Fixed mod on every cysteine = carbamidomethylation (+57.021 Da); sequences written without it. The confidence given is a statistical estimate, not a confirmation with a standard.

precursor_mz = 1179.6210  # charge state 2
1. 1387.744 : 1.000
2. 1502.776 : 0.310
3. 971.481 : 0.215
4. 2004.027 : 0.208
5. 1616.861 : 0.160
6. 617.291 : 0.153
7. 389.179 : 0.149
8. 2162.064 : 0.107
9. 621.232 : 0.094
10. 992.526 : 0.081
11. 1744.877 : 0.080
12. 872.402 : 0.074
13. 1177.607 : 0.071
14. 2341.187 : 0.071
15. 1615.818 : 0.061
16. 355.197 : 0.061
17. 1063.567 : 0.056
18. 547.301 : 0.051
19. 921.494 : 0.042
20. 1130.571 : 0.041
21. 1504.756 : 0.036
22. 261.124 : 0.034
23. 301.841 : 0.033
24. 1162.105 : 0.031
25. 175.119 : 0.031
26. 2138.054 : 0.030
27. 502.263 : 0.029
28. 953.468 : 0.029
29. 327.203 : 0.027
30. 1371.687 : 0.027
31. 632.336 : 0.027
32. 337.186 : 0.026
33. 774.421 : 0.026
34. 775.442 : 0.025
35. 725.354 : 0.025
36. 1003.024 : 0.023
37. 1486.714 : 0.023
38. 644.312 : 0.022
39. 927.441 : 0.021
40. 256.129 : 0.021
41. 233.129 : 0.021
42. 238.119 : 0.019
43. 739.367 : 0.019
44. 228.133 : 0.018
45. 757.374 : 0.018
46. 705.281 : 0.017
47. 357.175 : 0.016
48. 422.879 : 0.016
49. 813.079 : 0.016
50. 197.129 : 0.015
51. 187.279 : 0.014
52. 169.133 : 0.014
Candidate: VPGTPYQLDPINAAFNIGAMIR
Probability correct: 99%
Alternative assignments: nothing close
PTMs: none
Formula: C107H168N28O30S
Monoisotopic mass: 2357.2202 Da
Mass error: +3.1 ppm
Bonds covered: 11 of 21
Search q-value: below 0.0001
Source protein: 2-methylcitrate dehydratase (SMACR_01359, A0A8S8ZW27)
Stretches of unproven order: V1-P2, G3-T4, P5-L8, P10-I11, N16-I17, G18-I21
Matched peaks: 169.133 [a2]; 175.119 [y1]; 197.129 [b2]; 228.133 [internal IN]; 233.129 [internal PY-28]; 238.119 [internal PGT-18]; 256.129 [internal PGT]; 261.124 [internal PY]; 327.203 [a4]; 337.186 [b4-18]; 355.197 [b4]; 357.175 [internal QLD]; 389.179 [internal PYQ]; 502.263 [internal PYQL]; 547.301 [y5]; 617.291 [internal PYQLD]; 725.354 [b7-18]; 774.421 [y7]; 921.494 [y8]; 953.468 [b9-18]; 971.481 [b9]; 992.526 [y9]; 1063.567 [y10]; 1177.607 [y11]; 1387.744 [y13]; 1502.776 [y14]; 2004.027 [y18]

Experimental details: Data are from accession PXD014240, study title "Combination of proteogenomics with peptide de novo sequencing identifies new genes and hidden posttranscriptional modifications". The biological source of the sample is Sordaria macrospora. Sample details: strain: R19027 (wild type); genotype: wild type; genome: PRJNA391581; material: mycelium; time: 7 days; medium: BMM liquid medium; method: trypsin digestion, pH 8. Enzymatic digestion was performed using trypsin.